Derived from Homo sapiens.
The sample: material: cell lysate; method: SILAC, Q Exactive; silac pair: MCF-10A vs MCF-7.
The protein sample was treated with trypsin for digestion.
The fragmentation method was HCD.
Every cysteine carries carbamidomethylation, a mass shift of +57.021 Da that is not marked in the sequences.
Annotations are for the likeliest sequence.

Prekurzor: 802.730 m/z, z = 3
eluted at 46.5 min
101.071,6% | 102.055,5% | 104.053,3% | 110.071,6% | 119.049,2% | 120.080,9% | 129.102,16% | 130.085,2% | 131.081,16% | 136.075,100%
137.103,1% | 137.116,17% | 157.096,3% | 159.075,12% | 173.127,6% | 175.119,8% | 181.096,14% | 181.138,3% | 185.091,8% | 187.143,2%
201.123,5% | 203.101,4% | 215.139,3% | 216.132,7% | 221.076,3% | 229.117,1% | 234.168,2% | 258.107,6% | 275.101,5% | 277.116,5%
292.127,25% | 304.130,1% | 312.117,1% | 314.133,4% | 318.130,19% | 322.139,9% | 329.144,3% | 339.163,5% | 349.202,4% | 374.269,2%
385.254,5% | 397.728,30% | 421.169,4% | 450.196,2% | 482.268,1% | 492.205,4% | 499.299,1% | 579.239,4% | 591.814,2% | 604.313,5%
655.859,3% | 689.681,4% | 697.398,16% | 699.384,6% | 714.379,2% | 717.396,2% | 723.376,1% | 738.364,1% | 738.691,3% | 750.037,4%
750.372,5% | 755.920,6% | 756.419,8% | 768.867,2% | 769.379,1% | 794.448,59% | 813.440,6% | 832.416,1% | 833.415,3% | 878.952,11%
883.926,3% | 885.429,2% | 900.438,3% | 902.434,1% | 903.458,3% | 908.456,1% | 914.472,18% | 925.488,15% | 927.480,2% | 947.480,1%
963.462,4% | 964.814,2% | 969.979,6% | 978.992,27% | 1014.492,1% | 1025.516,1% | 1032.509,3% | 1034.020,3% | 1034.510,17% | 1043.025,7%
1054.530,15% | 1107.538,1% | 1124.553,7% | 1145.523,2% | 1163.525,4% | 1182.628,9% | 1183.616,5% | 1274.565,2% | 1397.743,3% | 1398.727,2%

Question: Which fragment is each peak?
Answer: {"175.119": "y1 +R", "385.254": "y3 +PI", "499.299": "y4 +N", "697.398": "y6 +PT", "349.202": "y6 2+", "794.448": "y7 +P", "397.728": "y7 2+", "925.488": "y8 +M", "1054.530": "y9 +E", "1182.628": "y10 +K", "591.814": "y10 2+", "655.859": "y11 2+ +K", "1397.743": "y12 +S", "699.384": "y12 2+", "755.920": "y13 2+ +I", "813.440": "y14 2+ +D", "878.952": "y15 2+ +M", "914.472": "y16 2+ +A", "978.992": "y17 2+ +E", "1043.025": "y18 2+ +Q", "1124.553": "y19 2+ +Y", "750.037": "y19 3+", "159.075": "b2 +SA", "322.139": "b3 +Y", "450.196": "b4 +Q", "579.239": "b5 +E", "482.268": "y4-NH3", "908.456": "y8-NH3", "969.979": "y17-H2O 2+", "1034.020": "y18-H2O 2+", "1034.510": "y18-NH3 2+", "304.130": "b3-H2O", "1107.538": "b20-H2O 2+", "131.081": "a2", "173.127": "internal IS-CO", "201.123": "internal IS", "216.132": "internal SK", "229.117": "internal DI", "258.107": "internal QE", "292.127": "internal YQ", "329.144": "internal QEA", "421.169": "internal YQE", "492.205": "internal AYQE", "101.071": "imm(Q)", "102.055": "imm(E)", "104.053": "imm(M)", "136.075": "imm(Y)", "750.372": "y19 3+ 13C", "756.419": "y13 2+ 13C"}

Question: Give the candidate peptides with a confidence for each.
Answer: SAYQEAMDISKKEMPPTNPIR - 99%